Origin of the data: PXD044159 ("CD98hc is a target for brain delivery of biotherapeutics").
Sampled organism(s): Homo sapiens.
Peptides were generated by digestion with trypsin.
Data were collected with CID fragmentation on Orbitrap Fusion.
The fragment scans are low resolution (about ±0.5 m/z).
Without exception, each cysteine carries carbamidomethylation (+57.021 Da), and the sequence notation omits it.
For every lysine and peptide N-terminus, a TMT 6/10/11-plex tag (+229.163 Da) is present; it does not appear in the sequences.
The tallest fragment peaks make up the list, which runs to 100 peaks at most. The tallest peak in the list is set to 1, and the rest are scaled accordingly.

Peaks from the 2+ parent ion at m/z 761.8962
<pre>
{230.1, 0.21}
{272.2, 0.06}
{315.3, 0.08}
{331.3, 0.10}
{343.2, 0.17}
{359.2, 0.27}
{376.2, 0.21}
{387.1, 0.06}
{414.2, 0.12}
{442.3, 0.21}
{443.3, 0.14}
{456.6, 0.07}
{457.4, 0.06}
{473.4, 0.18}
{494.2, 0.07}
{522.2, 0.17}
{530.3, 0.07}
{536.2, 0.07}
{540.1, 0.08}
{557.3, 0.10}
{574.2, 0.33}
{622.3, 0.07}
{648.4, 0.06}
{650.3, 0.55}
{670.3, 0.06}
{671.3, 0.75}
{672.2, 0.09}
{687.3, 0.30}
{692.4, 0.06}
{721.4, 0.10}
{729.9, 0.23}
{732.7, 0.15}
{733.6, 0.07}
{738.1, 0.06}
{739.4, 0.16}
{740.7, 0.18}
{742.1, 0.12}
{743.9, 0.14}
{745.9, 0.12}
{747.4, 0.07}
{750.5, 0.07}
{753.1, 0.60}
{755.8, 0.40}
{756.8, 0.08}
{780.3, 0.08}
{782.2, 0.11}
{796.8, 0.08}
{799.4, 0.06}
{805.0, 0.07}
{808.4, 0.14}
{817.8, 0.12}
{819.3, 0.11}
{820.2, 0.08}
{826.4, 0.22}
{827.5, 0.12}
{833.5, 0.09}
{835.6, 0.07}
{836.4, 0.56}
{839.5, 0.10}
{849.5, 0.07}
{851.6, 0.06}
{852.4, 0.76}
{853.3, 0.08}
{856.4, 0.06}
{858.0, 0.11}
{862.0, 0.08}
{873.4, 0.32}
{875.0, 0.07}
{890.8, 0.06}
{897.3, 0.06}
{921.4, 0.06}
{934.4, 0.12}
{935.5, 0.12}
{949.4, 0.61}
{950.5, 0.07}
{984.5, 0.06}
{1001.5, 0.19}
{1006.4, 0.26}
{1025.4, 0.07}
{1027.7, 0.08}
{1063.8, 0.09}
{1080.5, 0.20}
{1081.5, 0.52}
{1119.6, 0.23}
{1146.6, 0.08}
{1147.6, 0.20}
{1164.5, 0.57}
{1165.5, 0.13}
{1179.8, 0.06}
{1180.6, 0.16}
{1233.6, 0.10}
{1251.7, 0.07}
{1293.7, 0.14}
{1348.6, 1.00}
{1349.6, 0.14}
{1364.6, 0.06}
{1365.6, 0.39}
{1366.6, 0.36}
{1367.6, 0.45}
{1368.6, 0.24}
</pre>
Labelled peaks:
mz,ion
574.2,y5
687.3,y6 +I
873.4,y7 +W
1001.5,y8 +Q
1164.5,y9 +Y
359.2,b1 +E
522.2,b2 +Y
650.3,b3 +Q
836.4,b4 +W
949.4,b5 +I
1006.4,b6 +G
1119.6,b7 +L
1233.6,b8 +N
1348.6,b9 +D
272.2,y2-H2O
387.1,y3-NH3
670.3,y6-NH3
856.4,y7-NH3
984.5,y8-NH3
1146.6,y9-H2O
819.3,b4-NH3
331.3,a1
494.2,a2
622.3,a3
808.4,a4
753.1,parent-H2O^2+
950.5,b5 M+1
1165.5,y9 M+1
1349.6,b9 M+1
Assignment: EYQWIGLNDR 99%
PTMs: only the fixed ones | Formula: C66[13C]4H104N17[15N]O20 | Precursor error: -0.0 ppm | Matched intensity: 41% | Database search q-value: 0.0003 | Source protein: Brevican core protein (BCAN, Q96GW7) | Protein positions: 741-750 | Taxon: Homo sapiens